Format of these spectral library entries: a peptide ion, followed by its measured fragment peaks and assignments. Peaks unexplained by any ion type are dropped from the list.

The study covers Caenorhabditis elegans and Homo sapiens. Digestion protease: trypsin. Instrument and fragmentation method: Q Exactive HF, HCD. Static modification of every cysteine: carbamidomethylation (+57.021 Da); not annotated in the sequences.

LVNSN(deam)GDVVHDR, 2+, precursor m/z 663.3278
110.072 <39> [immonium H]
175.119 <73> [y1]
185.166 <100> [a2]
213.160 <40> [b2]
290.144 <14> [y2]
427.204 <15> [y3]
526.274 <16> [y4]
797.392 <36> [y7]
912.417 <33> [y8]
999.441 <33> [y9]
1113.487 <36> [y10]
Estimated probability: 99%